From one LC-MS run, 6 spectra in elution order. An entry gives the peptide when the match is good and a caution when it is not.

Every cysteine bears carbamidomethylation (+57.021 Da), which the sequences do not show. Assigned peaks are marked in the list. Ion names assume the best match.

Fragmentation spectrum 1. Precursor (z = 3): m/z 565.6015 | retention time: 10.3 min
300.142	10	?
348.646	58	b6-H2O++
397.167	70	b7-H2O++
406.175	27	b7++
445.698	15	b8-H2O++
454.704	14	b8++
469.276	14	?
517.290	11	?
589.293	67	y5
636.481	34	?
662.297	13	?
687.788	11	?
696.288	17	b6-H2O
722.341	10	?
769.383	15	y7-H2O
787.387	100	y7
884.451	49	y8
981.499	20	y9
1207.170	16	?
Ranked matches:
1. KHS[+79.9663]PSPPPPTPTESR, 0.50
2. KHSPS[+79.9663]PPPPTPTESR, 0.35
Too few site-determining ions to place the modification firmly.
From protein: SWI/SNF complex subunit SMARCC1 (SMARCC1, Q92922)
Taxon: Homo sapiens
Observed mass: 1693.783 Da

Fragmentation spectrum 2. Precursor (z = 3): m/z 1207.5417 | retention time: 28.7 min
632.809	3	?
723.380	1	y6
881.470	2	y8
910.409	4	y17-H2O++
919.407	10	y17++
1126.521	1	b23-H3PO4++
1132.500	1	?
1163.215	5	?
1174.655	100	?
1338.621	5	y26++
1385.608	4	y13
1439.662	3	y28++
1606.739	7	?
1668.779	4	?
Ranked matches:
1. KS[+79.9663]SFNVSDVARPEAAGSPPEEGGCTEGTPAKDHR, 0.25
2. KSS[+79.9663]FNVSDVARPEAAGSPPEEGGCTEGTPAKDHR, 0.25
3. KSSFNVS[+79.9663]DVARPEAAGSPPEEGGCTEGTPAKDHR, 0.05
4. other, 0.45
Too few site-determining ions to place the modification firmly.
Observed mass: 3619.603 Da

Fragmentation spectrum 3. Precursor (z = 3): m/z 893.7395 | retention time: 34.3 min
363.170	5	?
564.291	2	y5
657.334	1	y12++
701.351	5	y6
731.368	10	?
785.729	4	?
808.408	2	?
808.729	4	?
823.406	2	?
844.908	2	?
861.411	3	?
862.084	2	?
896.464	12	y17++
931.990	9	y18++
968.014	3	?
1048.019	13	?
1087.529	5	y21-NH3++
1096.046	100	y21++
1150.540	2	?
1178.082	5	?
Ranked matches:
1. S[+79.9663]ASYPCAAPRPGAPETTALHGGFQR, 0.40
2. SAS[+79.9663]YPCAAPRPGAPETTALHGGFQR, 0.35
3. SASY[+79.9663]PCAAPRPGAPETTALHGGFQR, 0.15
Too few site-determining ions to place the modification firmly.
From protein: Autophagy-related protein 9A (ATG9A, Q7Z3C6)
Taxon: Homo sapiens
Observed mass: 2678.197 Da

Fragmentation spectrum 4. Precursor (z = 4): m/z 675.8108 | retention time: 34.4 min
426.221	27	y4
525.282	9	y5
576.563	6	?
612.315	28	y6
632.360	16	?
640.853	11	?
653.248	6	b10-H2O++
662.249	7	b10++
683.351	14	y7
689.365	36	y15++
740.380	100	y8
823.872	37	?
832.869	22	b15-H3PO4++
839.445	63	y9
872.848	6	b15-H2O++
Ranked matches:
1. S[+79.9663]RS[+79.9663]PLDKDTYPPSASVVGASVGGHR, 0.35
2. SRS[+79.9663]PLDKDTY[+79.9663]PPSASVVGASVGGHR, 0.25
3. SRS[+79.9663]PLDKDT[+79.9663]YPPSASVVGASVGGHR, 0.10
4. S[+79.9663]RSPLDKDTY[+79.9663]PPSASVVGASVGGHR, 0.05
5. other, 0.25
Too few site-determining ions to place the modification firmly.
Observed mass: 2699.214 Da

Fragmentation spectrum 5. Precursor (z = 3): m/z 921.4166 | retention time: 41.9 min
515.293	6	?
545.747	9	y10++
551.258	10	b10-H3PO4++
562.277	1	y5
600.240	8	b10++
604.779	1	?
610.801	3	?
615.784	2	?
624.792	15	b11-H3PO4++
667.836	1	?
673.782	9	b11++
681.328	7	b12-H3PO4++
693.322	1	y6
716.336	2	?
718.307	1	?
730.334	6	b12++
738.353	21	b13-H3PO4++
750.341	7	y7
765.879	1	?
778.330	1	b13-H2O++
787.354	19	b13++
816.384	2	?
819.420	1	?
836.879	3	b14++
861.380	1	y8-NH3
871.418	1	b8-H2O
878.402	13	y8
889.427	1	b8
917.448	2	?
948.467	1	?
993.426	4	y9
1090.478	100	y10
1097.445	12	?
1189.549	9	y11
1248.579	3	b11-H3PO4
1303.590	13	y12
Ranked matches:
1. ARPPSEHNT[+79.9663]EFLNVPDQGMAGMQR, 0.55
2. ARPPS[+79.9663]EHNTEFLNVPDQGMAGMQR, 0.35
Too few site-determining ions to place the modification firmly.
From protein: Unconventional myosin-If (MYO1F, O00160)
Taxon: Homo sapiens
Observed mass: 2761.228 Da

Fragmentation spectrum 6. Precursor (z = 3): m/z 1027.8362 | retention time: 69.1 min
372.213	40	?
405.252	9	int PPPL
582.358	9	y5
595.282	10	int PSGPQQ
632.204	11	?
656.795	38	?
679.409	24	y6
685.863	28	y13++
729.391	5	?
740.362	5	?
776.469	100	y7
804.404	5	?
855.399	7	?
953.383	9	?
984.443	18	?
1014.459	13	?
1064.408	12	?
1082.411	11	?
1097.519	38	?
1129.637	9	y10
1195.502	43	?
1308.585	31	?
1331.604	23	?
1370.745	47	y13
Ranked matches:
1. LFAPVPFPSGSTEDVS[+79.9663]PSGPQQPPPLPQK, 0.20
2. LFAPVPFPS[+79.9663]GSTEDVSPSGPQQPPPLPQK, 0.15
3. LFAPVPFPSGS[+79.9663]TEDVSPSGPQQPPPLPQK, 0.15
4. LFAPVPFPSGST[+79.9663]EDVSPSGPQQPPPLPQK, 0.10
5. other, 0.40
Too few site-determining ions to place the modification firmly.
Observed mass: 3080.487 Da

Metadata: The material is from Homo sapiens. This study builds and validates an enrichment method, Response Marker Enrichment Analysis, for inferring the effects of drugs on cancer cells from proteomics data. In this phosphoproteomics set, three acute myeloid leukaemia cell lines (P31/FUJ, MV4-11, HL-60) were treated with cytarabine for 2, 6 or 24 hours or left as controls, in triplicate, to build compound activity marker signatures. Conditions of this sample: strain: MV4-11; material: acute myeloid leukaemia cell line cells; health: acute myeloid leukaemia; treatment: cytarabine; dose: 2 µM; time: 2 h; extract: phosphopeptide enrichment (TiO2). The sample was digested using trypsin. Analysis was carried out on Q Exactive.